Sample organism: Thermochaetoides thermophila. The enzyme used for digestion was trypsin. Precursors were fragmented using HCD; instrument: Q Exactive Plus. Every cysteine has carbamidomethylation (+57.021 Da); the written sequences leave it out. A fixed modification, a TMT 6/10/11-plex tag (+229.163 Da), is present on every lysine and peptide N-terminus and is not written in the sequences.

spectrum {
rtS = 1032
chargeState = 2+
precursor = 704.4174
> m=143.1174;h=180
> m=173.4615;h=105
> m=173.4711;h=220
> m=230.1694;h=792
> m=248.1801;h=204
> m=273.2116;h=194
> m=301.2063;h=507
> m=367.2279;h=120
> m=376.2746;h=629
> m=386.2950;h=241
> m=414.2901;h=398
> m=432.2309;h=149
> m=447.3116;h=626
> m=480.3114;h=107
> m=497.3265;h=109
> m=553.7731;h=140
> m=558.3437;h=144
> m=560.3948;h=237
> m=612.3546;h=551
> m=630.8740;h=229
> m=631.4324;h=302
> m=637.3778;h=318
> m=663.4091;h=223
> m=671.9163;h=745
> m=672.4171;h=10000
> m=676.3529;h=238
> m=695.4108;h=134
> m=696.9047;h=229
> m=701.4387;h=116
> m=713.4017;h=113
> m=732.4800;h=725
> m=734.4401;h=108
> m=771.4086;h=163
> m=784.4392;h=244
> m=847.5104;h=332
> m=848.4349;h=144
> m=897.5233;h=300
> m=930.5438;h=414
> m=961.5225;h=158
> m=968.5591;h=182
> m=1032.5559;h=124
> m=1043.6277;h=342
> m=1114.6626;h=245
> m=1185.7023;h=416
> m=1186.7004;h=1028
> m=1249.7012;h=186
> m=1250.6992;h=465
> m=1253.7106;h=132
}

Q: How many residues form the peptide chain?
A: Length: 9 residues.

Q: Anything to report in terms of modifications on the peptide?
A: Yes. To report: oxidation on M3.

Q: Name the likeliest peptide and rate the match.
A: ALM[Oxidation]DTAIAK (prob. 99%)

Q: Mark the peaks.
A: 376.27 = y1 | 447.31 = y2 | 560.39 = y3 | 631.43 = y4 | 732.48 = y5 | 847.51 = y6 | 301.21 = b1 | 414.29 = b2 | 676.35 = b4 | 848.43 = b6 | 961.52 = b7 | 1032.56 = b8 | 930.54 = y7-CH4SO | 1043.63 = y8-CH4SO | 497.33 = b3-CH4SO | 612.35 = b4-CH4SO | 713.40 = b5-CH4SO | 784.44 = b6-CH4SO | 897.52 = b7-CH4SO | 968.56 = b8-CH4SO | 273.21 = a1 | 386.30 = a2 | 672.42 = prec-CH4SO++ | 695.41 = prec-H2O++ | 230.17 = tag ion

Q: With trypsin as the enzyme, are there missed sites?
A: No site was missed.

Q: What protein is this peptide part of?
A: SGNH hydrolase-type esterase domain-containing protein (CTHT_0024070, G0S548, Chaetomium thermophilum), residues 178 to 186.

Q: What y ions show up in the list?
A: y1, y2, y3, y4, y5 and y6.